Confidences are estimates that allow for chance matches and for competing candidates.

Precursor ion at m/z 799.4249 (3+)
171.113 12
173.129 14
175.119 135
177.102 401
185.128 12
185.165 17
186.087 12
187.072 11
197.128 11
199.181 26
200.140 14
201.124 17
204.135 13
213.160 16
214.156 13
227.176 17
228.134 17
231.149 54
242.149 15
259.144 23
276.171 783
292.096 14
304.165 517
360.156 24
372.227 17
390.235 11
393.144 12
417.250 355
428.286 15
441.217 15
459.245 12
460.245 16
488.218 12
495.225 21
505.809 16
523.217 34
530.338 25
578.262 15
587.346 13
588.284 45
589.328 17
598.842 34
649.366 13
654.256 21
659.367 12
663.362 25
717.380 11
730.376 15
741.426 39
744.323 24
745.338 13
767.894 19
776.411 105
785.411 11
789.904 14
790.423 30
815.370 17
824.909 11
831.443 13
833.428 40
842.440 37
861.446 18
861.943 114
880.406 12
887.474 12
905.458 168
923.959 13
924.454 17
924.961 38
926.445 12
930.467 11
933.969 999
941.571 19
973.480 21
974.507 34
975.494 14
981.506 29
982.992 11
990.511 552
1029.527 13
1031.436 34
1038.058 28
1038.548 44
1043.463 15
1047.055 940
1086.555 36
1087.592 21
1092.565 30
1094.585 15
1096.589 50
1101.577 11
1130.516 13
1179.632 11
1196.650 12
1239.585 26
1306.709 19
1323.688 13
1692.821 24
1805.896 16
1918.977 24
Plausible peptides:
* [+57.0215]-FVLIGSGNPEEGELRPQLLDR (85%)
* none of these (15%)
Calculated monoisotopic mass: 2395.2496 Da
Precursor mass error: +1.4 ppm
Measured neutral mass: 2395.253 Da
Order taken from the database: P9-E10, G12-E13, L14-R15, P16-D20
Peak assignments: 171.113 = int(IG), 175.119 = y1, 177.102 = a1, 185.165 = int(VL-CO), 187.072 = int(EG), 199.181 = int(LI-CO), 213.160 = int(VL), 214.156 = int(QL-CO), 227.176 = int(LI), 242.149 = int(QL), 276.171 = a2, 304.165 = b2, 417.250 = b3, 505.809 = y8^2+, 530.338 = b4, 598.842 = y10^2+, 663.362 = y11^2+, 741.426 = y6, 767.894 = y13-NH3^2+, 776.411 = y13^2+, 833.428 = y14^2+, 861.943 = y15^2+, 905.458 = y16^2+, 924.961 = y17-H2O^2+, 933.969 = y17^2+, 981.506 = y18-H2O^2+, 990.511 = y18^2+, 1038.058 = y19-H2O^2+, 1038.548 = y19-NH3^2+, 1047.055 = y19^2+, 1087.592 = y20-H2O^2+, 1096.589 = y20^2+

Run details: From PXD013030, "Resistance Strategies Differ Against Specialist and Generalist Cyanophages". Sample conditions: organism: Synechococcus; treatment: cyanophage infection. Proteins were proteolysed with trypsin. Mass spectrometer Q Exactive, fragmentation HCD.